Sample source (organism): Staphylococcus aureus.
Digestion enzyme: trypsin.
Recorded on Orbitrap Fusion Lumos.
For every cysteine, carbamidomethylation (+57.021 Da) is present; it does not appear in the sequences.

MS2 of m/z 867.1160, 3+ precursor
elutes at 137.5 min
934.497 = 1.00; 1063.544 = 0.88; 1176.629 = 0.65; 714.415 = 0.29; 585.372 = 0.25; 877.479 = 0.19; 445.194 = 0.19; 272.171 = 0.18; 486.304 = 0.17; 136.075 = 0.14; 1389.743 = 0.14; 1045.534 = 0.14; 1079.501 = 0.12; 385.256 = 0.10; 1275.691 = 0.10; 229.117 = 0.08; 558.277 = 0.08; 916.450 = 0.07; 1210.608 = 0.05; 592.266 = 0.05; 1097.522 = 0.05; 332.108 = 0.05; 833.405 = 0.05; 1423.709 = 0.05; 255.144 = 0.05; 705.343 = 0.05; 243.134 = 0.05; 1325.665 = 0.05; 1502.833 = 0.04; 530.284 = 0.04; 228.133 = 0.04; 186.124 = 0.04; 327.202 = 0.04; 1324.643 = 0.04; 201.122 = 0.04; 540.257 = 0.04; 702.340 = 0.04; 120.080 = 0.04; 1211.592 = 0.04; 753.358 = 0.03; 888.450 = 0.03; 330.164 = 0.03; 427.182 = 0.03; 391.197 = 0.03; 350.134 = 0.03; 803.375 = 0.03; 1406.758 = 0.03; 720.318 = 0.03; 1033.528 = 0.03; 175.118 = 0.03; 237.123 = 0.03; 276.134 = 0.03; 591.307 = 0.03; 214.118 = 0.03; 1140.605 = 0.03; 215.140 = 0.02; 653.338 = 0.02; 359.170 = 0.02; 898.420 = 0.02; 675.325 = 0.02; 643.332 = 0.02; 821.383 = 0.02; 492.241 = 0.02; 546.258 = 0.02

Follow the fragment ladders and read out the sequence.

The precursor sits at m/z 867.1160 with charge 3+, so the neutral mass is 2598.326 Da.

Reading the y ions from the C-terminus, with water plus a proton (19.018) as the start:
y1 175.118: +156.100 = R
y2 272.171: +97.053 = P
y3 385.256: +113.085 = L/I
y4 486.304: +101.048 = T
y5 585.372: +99.068 = V
y6 714.415: +129.043 = E
y7 877.479: +163.064 = Y
y8 934.497: +57.018 = G
y9 1063.544: +129.047 = E
y10 1176.629: +113.085 = L/I
y11 1275.691: +99.062 = V
y12 1389.743: +114.052 = N
y13 1502.833: +113.090 = L/I
Subtract the last y ion from the whole peptide (MH+): 1096.50 = an open gap

b ladder from the N-terminus, baseline proton = 1.007:
b2 229.117: +228.110 = a mass that would fit D + L/I, or E + V, or M + P
b3 330.164: +101.047 = T
b4 445.194: +115.030 = D
b5 558.277: +113.083 = L/I
b6 705.343: +147.066 = F
b7 833.405: +128.062 = Q
b9 1097.522: +264.117 = a mass that would fit T + Y
b10 1210.608: +113.086 = L/I
b11 1324.643: +114.035 = N
b12 1423.709: +99.066 = V

That gives {228.110}TDLFQ{264.117}LNVLEGYEVTLPR; these steps do not settle the rest. L stands for leucine or isoleucine, which have the same mass.

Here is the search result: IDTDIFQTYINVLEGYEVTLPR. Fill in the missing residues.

- ID: calculated 228.111, observed 228.110
- TY: calculated 264.111, observed 264.117
Peptide mass: 2598.322 Da (calculated).

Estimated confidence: 99%
Peak annotations: 120.080 (F immonium) | 136.075 (Y immonium) | 175.118 (y1+) | 186.124 (internal NV-CO) | 201.122 (a2+) | 214.118 (internal NV) | 215.140 (internal TL) | 228.133 (internal IN) | 229.117 (b2+) | 243.134 (internal LE) | 255.144 (y2-NH3+) | 272.171 (y2+) | 276.134 (internal FQ) | 327.202 (internal INV) | 330.164 (b3+) | 332.108 (internal DTD) | 350.134 (internal EGY) | 385.256 (y3+) | 391.197 (internal YIN) | 427.182 (b4-H2O+) | 445.194 (b4+) | 486.304 (y4+) | 530.284 (a5+) | 558.277 (b5+) | 585.372 (y5+) | 705.343 (b6+) | 714.415 (y6+) | 833.405 (b7+) | 877.479 (y7+) | 916.450 (b8-H2O+) | 934.497 (y8+) | 1045.534 (y9-H2O+) | 1063.544 (y9+) | 1079.501 (b9-H2O+) | 1097.522 (b9+) | 1176.629 (y10+) | 1210.608 (b10+) | 1275.691 (y11+) | 1324.643 (b11+) | 1389.743 (y12+) | 1423.709 (b12+) | 1502.833 (y13+)